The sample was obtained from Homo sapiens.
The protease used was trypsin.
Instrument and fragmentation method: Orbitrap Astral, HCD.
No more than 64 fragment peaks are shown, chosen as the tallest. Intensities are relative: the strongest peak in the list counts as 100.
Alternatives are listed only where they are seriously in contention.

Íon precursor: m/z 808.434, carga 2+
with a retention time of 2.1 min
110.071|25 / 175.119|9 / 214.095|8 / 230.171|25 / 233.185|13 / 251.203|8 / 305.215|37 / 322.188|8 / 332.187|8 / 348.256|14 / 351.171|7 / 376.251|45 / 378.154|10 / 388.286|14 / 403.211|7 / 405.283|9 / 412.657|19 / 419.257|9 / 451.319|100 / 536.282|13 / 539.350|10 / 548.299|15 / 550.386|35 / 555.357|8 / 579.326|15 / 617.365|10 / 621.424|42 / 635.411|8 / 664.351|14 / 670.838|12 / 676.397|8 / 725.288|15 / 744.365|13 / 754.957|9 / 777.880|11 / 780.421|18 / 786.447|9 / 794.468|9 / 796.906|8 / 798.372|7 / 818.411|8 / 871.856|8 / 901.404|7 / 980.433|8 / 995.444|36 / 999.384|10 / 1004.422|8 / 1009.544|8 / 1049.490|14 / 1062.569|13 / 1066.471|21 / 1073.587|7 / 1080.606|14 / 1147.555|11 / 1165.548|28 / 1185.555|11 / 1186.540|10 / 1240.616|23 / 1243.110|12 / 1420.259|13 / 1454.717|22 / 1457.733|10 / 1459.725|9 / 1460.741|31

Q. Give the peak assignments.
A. y1 +K(tmtpro) (451.319); y2 +V (550.386); y3 +A (621.424); y7 (1009.544); y9 +C(cam)A (1240.616); b1 +(tmtpro)-A (376.251); b2 +C(cam) (536.282); b4 +AG (664.351); b7 +SED (995.444); b8 +A (1066.471); b9 +V (1165.548); y8-H2O (1062.569); a1 (348.256); a3 (579.326); tag ion (305.215)

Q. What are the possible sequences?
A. (tmtpro)-AC(cam)AGSEDAVK(tmtpro) (very strong, 99%)

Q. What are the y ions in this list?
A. y1, y2, y3, y7 and y9.

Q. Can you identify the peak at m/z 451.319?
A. The ion y1 gives the peak at m/z 451.319; it corresponds to the last residue (K), charge 1+.

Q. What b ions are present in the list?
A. b1, b2, b4, b7, b8 and b9.

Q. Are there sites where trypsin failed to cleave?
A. It has none.